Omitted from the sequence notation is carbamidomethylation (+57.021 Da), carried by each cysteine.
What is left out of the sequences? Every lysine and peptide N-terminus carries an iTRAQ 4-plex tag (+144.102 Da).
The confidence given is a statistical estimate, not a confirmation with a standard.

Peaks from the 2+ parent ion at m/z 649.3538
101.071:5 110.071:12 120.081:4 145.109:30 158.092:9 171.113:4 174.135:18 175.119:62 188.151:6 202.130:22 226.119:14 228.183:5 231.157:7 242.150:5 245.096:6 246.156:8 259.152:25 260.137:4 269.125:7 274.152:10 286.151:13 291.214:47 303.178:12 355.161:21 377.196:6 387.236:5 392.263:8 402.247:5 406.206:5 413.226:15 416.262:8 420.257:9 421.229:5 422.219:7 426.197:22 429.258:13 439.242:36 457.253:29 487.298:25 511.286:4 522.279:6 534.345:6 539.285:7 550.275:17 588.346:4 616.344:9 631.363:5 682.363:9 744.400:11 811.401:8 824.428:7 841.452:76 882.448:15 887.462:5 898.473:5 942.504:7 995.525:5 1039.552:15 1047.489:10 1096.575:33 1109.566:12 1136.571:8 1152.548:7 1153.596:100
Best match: GGPTPQEAIQR (prob. 0.99)
PTMs: only the fixed ones; Chemical formula: C52[13C]3H92N17[15N]O18; Calculated mass: 1296.6908 Da; Precursor error: +1.7 ppm; Share of listed intensity explained: 62%; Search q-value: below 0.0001; Taxon: Mus musculus; Observed mass: 1296.693 Da; Order not fixed by the main ion series: none
Annotated peaks: 175.119 y1; 303.178 y2; 416.262 y3; 487.298 y4; 616.344 y5; 744.400 y6; 841.452 y7; 421.229 y7(2+); 942.504 y8; 1039.552 y9; 1096.575 y10; 202.130 b1; 259.152 b2; 457.253 b4; 682.363 b6; 811.401 b7; 882.448 b8; 995.525 b9; 158.092 y1-NH3; 286.151 y2-NH3; 824.428 y7-NH3; 439.242 b4-H2O; 174.135 a1; 231.157 a2; 429.258 a4; 226.119 int(PQ); 242.150 int(IQ); 355.161 int(PQE); 426.197 int(PQEA); 539.285 int(PQEAI); 101.071 imm(Q); 145.109 whole tag

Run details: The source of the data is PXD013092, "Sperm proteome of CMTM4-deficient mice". Material from Mus musculus was analysed. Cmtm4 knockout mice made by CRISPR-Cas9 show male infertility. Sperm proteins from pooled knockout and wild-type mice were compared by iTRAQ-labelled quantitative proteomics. The sample: material: sperm; itraq mix: Cmtm4 knockout and wild type. Proteolysis was carried out with trypsin. Source instrument: Q Exactive.